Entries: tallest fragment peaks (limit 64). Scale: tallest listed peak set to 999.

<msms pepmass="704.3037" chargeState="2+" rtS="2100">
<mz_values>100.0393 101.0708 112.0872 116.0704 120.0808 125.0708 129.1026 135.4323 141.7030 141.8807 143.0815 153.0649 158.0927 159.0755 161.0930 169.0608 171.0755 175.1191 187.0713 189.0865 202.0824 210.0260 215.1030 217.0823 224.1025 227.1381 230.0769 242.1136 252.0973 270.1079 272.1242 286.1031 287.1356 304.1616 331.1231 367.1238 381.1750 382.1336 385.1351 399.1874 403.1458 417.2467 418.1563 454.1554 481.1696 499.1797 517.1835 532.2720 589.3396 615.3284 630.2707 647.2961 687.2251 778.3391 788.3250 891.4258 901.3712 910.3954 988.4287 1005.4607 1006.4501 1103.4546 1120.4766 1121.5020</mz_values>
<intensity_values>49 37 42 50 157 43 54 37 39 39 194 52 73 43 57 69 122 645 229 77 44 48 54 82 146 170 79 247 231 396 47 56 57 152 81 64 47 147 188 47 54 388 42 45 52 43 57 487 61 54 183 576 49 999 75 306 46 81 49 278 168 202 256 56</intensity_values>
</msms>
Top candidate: (ac)-GSTDNLMDDIER
Certainty: high
Alternatives: n/a
Chemical formula: C55H90N16O25S
Theoretical neutral mass: 1406.5984 Da
Bond coverage: 10 of 11
Source protein: T-complex protein 1 subunit theta (CCT8, P50990)
Position in protein: 379-390
Observed mass: 1406.593 Da
Order not shown by the fragments: T3-D4
Fragment ions:
100.0393,b1
112.0872,R-NH3 immonium
158.0927,y1-NH3
159.0755,a2
161.0930,int ST-CO
169.0608,b2-H2O
171.0755,int ST-H2O
175.1191,y1
187.0713,b2
189.0865,int ST
202.0824,int DN-CO
217.0823,int TD
230.0769,int DN
270.1079,b3-H2O
287.1356,y2-NH3
304.1616,y2
331.1231,int TDN
385.1351,b4-H2O
403.1458,b4
417.2467,y3
418.1563,int STDN
499.1797,b5-H2O
517.1835,b5
532.2720,y4
630.2707,b6
647.2961,y5
778.3391,y6
891.4258,y7
988.4287,y8-NH3
1005.4607,y8
1103.4546,y9-NH3

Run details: Origin (species): Homo sapiens. Experimental condition: run type: fraction series; material: post-mortem brain tissue; clinical group: dementia; fraction: ERLIC fraction 21. Digestion enzyme: trypsin. Fragmentation method: HCD.